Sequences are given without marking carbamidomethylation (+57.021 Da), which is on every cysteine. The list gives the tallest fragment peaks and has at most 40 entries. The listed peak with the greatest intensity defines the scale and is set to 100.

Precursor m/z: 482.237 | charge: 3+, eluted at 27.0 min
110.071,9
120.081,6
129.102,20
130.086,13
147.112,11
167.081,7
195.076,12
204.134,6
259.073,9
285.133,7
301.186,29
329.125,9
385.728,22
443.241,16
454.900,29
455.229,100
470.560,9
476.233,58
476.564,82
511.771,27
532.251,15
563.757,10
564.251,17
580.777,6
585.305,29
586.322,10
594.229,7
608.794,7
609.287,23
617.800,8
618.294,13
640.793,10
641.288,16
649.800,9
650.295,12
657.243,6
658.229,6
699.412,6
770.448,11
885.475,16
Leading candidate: QM[Oxidation]FHDALREPGK, very high
PTMs: oxidation on M2 | Intensity explained: 64% | Precursor neutral mass: 1443.689 Da | Residues whose order the peaks leave open: Q1-M2, L7-E9
Peak assignments: parent-17(3+) at 476.564; parent-18(3+) at 476.233; y10(2+) at 585.305; y3 at 301.186; y9(2+) at 511.771; y7(2+) at 385.728; y1-18 at 129.102; b9-17(2+) at 564.251; b11-17(2+) at 641.288; y8 at 885.475; y8(2+) at 443.241; y1-17 at 130.086; y1 at 147.112; y7 at 770.448; b11-18(2+) at 640.793; b9-18(2+) at 563.757; b5-18(2+) at 329.125; b11(2+) at 649.800; Imm-H at 110.071; b2-17 at 259.073; int(FH) at 285.133; y2 at 204.134; y6 at 699.412; Imm-F at 120.081; b5-17 at 658.229; b5-18 at 657.243

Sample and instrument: The sample was taken from Homo sapiens. The digesting enzyme was trypsin. Fragment ions were generated by HCD.